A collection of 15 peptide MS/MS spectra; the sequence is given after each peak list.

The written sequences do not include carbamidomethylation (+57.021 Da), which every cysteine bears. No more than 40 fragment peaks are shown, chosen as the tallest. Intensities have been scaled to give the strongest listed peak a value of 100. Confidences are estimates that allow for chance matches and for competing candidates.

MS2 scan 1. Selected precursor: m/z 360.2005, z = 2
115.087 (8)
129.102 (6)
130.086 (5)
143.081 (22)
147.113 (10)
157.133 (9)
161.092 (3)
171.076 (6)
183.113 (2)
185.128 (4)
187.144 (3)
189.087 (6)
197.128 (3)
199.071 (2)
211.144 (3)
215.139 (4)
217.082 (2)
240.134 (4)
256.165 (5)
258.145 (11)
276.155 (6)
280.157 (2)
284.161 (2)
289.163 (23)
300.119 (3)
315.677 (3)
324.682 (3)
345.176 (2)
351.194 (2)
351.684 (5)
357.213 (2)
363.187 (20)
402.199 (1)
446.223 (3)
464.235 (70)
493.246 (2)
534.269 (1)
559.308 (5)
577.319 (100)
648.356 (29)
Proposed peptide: AAITSEK
Confidence: 99%
Matched peaks:
115.087	a2
129.102	y1-H2O
130.086	y1-NH3
143.081	b2
147.113	y1
157.133	int. AI-CO
161.092	int. TS-CO
171.076	int. TS-H2O
185.128	int. AI
187.144	int. IT-CO
189.087	int. TS
197.128	int. IT-H2O
199.071	int. SE-H2O
215.139	int. IT
217.082	int. SE
256.165	b3
258.145	y2-H2O
276.155	y2
280.157	y5-H2O++
289.163	y5++
315.677	y6-H2O++
324.682	y6++
345.176	y3-H2O
351.194	precursor-H2O++
351.684	precursor-NH3++
357.213	b4
363.187	y3
446.223	y4-H2O
464.235	y4
559.308	y5-H2O
577.319	y5
648.356	y6

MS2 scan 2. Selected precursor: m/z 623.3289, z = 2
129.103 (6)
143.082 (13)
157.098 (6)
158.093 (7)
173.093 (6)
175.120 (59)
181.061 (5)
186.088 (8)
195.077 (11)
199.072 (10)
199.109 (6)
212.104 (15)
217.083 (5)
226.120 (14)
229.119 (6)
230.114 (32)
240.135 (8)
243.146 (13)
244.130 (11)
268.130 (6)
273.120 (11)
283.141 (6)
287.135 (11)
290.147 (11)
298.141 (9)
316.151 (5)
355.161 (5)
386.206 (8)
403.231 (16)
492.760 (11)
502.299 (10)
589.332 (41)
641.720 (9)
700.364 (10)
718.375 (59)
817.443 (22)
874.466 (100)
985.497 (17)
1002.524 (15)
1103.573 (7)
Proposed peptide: AATQGVESVIDR
Confidence: 99%
Matched peaks:
129.103	int. GV-CO
143.082	b2
157.098	int. GV
158.093	y1-NH3
173.093	int. AT
175.120	y1
186.088	int. QG
199.072	int. ES-H2O
212.104	int. TQ-H2O
217.083	int. ES
226.120	b3-H2O
229.119	int. VE
230.114	int. TQ
244.130	b3
273.120	y2-NH3
287.135	int. TQG
290.147	y2
298.141	int. VES-H2O
316.151	int. VES
355.161	b4-NH3
386.206	y3-NH3
403.231	y3
492.760	y9-H2O++
502.299	y4
589.332	y5
700.364	y6-H2O
718.375	y6
817.443	y7
874.466	y8
985.497	y9-NH3
1002.524	y9
1103.573	y10

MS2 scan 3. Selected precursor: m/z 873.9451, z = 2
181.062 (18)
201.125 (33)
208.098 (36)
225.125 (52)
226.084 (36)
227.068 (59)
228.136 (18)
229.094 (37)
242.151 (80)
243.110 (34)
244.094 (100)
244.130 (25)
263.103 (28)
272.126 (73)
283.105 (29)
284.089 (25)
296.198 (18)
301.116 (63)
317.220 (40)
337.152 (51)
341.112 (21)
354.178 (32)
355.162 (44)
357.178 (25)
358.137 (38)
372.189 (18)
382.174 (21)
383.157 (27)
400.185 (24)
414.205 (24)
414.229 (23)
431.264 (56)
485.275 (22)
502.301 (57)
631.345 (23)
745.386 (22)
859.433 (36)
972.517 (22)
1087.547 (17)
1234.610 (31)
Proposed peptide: IQDGVFDINNEANGIK
Confidence: 99%
Matched peaks:
225.125	b2-NH3
242.151	b2
243.110	int. ANG
272.126	int. DGV
301.116	int. QDG
317.220	y3
357.178	b3
358.137	int. NNE
400.185	int. QDGV
414.205	b4
431.264	y4
485.275	y5-NH3
502.301	y5
631.345	y6
745.386	y7
859.433	y8
972.517	y9
1087.547	y10
1234.610	y11

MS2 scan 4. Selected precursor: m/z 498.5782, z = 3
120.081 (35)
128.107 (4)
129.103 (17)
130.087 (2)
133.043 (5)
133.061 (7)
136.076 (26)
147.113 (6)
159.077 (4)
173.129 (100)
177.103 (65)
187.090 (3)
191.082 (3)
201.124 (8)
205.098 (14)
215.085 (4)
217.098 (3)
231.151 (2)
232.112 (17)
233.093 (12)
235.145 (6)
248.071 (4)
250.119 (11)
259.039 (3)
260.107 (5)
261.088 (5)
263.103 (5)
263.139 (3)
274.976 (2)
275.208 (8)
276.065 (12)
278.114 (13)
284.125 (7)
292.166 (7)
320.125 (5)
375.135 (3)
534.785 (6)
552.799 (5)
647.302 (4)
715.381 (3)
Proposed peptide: SLGFDCVYNYKK
Confidence: 90%
Matched peaks:
120.081	immonium F
129.103	y1-H2O
130.087	y1-NH3
133.043	immonium C(cam)
136.076	immonium Y
147.113	y1
173.129	a2
177.103	int. GF-CO
201.124	b2
205.098	int. GF
232.112	int. CV-CO
235.145	int. VY-CO
248.071	int. DC-CO
250.119	int. YN-CO
260.107	int. CV
263.103	int. FD
263.139	int. VY
275.208	y2
276.065	int. DC
278.114	int. YN
292.166	int. YK
320.125	int. GFD
375.135	int. DCV
647.302	y10++
715.381	y5

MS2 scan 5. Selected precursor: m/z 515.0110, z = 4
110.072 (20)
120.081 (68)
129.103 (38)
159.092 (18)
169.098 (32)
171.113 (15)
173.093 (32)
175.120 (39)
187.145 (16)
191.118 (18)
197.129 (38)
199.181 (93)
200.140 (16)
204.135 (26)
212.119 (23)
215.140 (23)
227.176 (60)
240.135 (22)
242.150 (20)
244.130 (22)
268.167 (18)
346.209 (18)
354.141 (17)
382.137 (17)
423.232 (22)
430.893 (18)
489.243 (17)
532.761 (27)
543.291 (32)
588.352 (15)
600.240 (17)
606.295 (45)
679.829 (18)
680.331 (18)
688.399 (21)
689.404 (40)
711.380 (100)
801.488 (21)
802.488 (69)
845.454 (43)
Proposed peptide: AKEIEQFFTDHPAPAAER
Confidence: 90%
Matched peaks:
110.072	immonium H
120.081	immonium F
175.120	y1
200.140	b2
240.135	int. APA
354.141	int. TDH
532.761	y10++
543.291	y5
606.295	y11++
679.829	y12++
680.331	y12++ 13C
711.380	y7

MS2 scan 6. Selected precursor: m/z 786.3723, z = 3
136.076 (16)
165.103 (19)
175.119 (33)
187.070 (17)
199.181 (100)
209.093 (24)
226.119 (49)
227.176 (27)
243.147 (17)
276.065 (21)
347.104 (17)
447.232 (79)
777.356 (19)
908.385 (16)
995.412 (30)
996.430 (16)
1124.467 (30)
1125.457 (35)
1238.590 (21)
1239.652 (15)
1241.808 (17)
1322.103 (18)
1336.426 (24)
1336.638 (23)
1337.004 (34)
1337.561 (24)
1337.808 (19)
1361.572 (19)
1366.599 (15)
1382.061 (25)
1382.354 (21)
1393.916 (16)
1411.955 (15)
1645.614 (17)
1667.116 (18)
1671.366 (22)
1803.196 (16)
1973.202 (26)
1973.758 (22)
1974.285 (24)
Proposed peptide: LIFCDAGTNKIESMNTDGSQR
Confidence: 90%
Matched peaks:
175.119	y1
199.181	a2
227.176	b2
347.104	int. CDA
447.232	y4
777.356	b7
908.385	y8
995.412	y9
1124.467	y10

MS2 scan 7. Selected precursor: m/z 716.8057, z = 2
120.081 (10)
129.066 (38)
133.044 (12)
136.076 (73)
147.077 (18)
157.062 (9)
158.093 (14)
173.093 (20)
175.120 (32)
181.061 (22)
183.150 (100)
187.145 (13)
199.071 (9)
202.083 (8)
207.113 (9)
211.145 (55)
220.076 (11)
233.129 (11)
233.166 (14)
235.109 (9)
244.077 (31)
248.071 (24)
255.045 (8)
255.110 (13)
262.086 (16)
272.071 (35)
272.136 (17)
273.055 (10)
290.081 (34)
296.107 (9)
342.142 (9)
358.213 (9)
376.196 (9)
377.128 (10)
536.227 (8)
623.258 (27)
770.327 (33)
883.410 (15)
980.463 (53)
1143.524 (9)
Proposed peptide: ECYPLFSCSNR
Confidence: 99%
Matched peaks:
120.081	immonium F
133.044	immonium C(cam)
136.076	immonium Y
158.093	y1-NH3
175.120	y1
183.150	int. PL-CO
202.083	int. SN
207.113	int. FS-CO
211.145	int. PL
220.076	int. SC-CO
235.109	int. FS
248.071	int. SC
262.086	a2
272.071	b2-H2O
272.136	y2-NH3
290.081	b2
358.213	int. PLF
376.196	y3
536.227	y4
623.258	y5
770.327	y6
883.410	y7
980.463	y8
1143.524	y9

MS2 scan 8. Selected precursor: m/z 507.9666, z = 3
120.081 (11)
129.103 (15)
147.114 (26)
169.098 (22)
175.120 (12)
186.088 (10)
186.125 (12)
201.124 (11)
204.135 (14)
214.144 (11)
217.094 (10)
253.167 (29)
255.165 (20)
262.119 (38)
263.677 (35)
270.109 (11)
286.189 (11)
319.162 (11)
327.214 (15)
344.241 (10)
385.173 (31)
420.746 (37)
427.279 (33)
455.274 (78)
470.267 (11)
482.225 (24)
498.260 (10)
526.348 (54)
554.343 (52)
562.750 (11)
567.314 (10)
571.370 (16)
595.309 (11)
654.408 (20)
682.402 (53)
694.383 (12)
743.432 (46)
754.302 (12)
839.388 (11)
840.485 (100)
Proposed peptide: LRGQVQPPATDLVK
Confidence: 90%
Matched peaks:
129.103	y1-H2O
147.114	y1
169.098	int. PA
186.088	int. GQ
253.167	b2-NH3
327.214	b3
385.173	int. PATD
420.746	y8++
427.279	a4
455.274	b4
470.267	y13+++
482.225	int. PPATD
498.260	int. PATDL
526.348	a5
554.343	b5
595.309	int. PPATDL
654.408	a6
682.402	b6
743.432	y7
840.485	y8

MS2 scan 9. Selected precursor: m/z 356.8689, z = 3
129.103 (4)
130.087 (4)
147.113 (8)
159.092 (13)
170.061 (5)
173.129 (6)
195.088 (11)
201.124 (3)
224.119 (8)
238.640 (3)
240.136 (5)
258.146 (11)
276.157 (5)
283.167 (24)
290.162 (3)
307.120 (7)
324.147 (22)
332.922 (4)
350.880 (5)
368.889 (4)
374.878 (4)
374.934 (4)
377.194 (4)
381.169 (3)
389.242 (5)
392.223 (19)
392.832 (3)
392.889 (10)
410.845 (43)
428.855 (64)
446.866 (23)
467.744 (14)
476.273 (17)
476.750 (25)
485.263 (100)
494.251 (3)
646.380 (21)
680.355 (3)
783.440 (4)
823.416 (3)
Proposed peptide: VWHGLSLEK
Confidence: 99%
Matched peaks:
129.103	y1-H2O
130.087	y1-NH3
147.113	y1
159.092	immonium W
173.129	int. LS-CO
195.088	int. HG
201.124	int. LS
238.640	y4++
258.146	y2-H2O
276.157	y2
324.147	int. WH
381.169	int. WHG
389.242	y3
392.223	y7++
476.273	y4
476.750	y8-NH3++
485.263	y8++
494.251	int. WHGL
646.380	y6
680.355	b6
783.440	y7

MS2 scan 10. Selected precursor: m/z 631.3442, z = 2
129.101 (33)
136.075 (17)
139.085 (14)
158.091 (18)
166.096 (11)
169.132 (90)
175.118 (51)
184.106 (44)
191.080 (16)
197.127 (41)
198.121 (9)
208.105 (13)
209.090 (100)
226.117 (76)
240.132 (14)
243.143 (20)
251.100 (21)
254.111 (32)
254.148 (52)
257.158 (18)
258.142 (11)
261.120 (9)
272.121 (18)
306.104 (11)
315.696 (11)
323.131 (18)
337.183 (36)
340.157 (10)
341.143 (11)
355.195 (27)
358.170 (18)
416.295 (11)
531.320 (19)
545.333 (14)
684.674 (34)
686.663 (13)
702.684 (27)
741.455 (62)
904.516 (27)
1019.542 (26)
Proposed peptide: NKDYPVGTIVR
Confidence: 99%
Matched peaks:
136.075	immonium Y
158.091	y1-NH3
175.118	y1
226.117	b2-NH3
240.132	int. VGT-H2O
243.143	b2
254.148	int. PVG
257.158	y2-NH3
258.142	int. VGT
340.157	b3-H2O
341.143	b3-NH3
355.195	int. PVGT
358.170	b3
545.333	y5
741.455	y7
904.516	y8
1019.542	y9

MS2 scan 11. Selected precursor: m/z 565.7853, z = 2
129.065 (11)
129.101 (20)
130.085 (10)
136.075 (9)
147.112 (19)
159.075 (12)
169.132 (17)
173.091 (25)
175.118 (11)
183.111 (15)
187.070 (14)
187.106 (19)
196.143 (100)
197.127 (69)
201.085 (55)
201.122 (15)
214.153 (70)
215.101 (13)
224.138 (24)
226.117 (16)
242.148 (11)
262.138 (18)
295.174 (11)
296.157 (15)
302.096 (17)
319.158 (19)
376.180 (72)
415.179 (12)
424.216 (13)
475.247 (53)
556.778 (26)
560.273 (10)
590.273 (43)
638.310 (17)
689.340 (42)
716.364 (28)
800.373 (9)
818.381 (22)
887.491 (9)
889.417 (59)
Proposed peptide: QIAEVDVGGDK
Confidence: 99%
Matched peaks:
129.101	y1-H2O
130.085	y1-NH3
147.112	y1
173.091	int. AE-CO
187.106	int. VD-CO
201.085	int. AE
214.153	a2
215.101	int. VD
224.138	b2-H2O
242.148	b2
262.138	y2
295.174	b3-H2O
296.157	b3-NH3
319.158	y3
376.180	y4
415.179	int. AEVD
424.216	b4-H2O
475.247	y5
556.778	precursor-H2O++
590.273	y6
638.310	b6-H2O
689.340	y7
800.373	y8-H2O
818.381	y8
889.417	y9

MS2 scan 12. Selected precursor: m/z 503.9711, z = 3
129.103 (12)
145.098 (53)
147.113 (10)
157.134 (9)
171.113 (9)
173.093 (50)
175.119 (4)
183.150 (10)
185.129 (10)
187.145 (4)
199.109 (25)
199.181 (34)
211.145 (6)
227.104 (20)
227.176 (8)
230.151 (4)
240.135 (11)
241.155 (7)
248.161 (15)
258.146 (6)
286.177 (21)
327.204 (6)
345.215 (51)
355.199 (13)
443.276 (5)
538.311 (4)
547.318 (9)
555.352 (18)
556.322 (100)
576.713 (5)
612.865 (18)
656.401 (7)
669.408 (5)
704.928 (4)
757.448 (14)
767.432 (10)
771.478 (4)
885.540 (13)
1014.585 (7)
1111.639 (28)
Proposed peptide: TAIIPEKTTPLPTK
Confidence: 99%
Matched peaks:
129.103	y1-H2O
145.098	a2
147.113	y1
157.134	int. AI-CO
171.113	int. TP-CO
173.093	b2
183.150	int. IP-CO
185.129	int. AI
199.109	int. TP
199.181	int. II-CO
211.145	int. IP
227.104	int. PE
227.176	int. II
230.151	y2-H2O
240.135	int. EK-H2O
248.161	y2
258.146	int. EK
286.177	b3
327.204	y3-H2O
345.215	y3
355.199	int. PEK
443.276	y8++
547.318	y10-H2O++
555.352	y5
556.322	y10++
612.865	y11++
656.401	y6
669.408	y12++
704.928	y13++
757.448	y7
885.540	y8
1014.585	y9
1111.639	y10

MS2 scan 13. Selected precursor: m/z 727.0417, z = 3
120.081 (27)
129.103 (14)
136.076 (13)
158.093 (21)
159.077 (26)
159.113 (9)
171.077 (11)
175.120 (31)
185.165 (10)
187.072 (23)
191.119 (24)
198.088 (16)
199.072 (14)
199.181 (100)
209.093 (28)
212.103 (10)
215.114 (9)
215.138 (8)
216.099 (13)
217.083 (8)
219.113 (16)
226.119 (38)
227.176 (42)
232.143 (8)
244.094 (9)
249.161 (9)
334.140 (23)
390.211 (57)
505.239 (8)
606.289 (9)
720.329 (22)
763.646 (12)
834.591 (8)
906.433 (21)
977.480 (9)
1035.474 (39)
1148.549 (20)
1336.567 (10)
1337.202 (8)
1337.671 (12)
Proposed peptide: LIFADAGTNKIESVNTDGTGR
Confidence: 99%
Matched peaks:
120.081	immonium F
158.093	y1-NH3
159.077	int. GT
175.120	y1
187.072	int. AD
191.119	int. FA-CO
198.088	int. TN-H2O
199.072	int. ES-H2O
199.181	a2
215.114	y2-NH3
216.099	int. TN
217.083	int. ES
219.113	int. FA
227.176	b2
232.143	y2
244.094	int. DAG
334.140	int. FAD
390.211	y4
505.239	y5
606.289	y6
720.329	y7
906.433	y9
1035.474	y10
1148.549	y11

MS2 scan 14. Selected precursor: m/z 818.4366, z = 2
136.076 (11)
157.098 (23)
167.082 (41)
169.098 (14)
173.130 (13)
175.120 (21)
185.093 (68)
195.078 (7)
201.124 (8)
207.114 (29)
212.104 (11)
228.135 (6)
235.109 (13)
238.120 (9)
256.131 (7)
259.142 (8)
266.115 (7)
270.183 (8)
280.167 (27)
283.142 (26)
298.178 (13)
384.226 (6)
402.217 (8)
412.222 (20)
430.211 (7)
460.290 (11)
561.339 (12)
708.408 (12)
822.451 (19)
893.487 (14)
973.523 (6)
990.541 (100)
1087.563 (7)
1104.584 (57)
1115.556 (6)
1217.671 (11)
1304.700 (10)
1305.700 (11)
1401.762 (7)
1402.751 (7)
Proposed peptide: YAPSINPANFTALTR
Confidence: 99%
Matched peaks:
136.076	immonium Y
157.098	int. PS-CO
167.082	int. PS-H2O
169.098	int. AP
173.130	int. SI-CO
175.120	y1
185.093	int. PS
201.124	int. SI
207.114	a2
212.104	int. NP
228.135	int. IN
235.109	b2
238.120	int. APS-H2O
256.131	int. APS
259.142	y2-NH3
280.167	int. PSI-H2O
283.142	int. NPA
298.178	int. PSI
412.222	int. PSIN
430.211	int. PANF
460.290	y4
561.339	y5
708.408	y6
822.451	y7
893.487	y8
973.523	y9-NH3
990.541	y9
1087.563	y10-NH3
1104.584	y10
1217.671	y11
1304.700	y12
1305.700	y12 13C
1401.762	y13

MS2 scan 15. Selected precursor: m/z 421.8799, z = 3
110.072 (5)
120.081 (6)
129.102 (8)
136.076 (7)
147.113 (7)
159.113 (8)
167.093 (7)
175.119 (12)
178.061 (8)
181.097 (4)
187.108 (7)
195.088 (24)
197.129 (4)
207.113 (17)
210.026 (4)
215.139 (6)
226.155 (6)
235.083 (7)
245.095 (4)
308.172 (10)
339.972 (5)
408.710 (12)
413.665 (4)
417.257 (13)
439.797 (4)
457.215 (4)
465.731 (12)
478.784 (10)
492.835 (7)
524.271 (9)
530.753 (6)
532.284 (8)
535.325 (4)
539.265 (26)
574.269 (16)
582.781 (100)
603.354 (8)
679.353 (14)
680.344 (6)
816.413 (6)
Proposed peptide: VSFNHFDKNR
Confidence: 99%
Matched peaks:
110.072	immonium H
120.081	immonium F
159.113	a2
175.119	y1
187.108	b2
408.710	y6++
417.257	y3
457.215	y7-NH3++
465.731	y7++
530.753	y8-NH3++
532.284	y4
539.265	y8++
574.269	y9-NH3++
582.781	y9++
679.353	y5
816.413	y6

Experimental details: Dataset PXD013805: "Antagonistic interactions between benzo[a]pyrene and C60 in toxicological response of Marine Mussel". The material is from Mytilus galloprovincialis. Marine mussels were exposed for 3 days to benzo[a]pyrene, fullerene (nC60) or mixtures of benzo[a]pyrene with 1 mg/L nC60, against a DMSO vehicle control, to study the interaction of the two contaminants. Label-free shotgun proteomics of digestive gland tissue (3 pooled mussels per replicate) was used alongside DNA damage biomarkers and chemical uptake measurements. Sample conditions: material: digestive gland. Enzyme used for proteolysis: trypsin. Measured on LTQ Orbitrap Velos.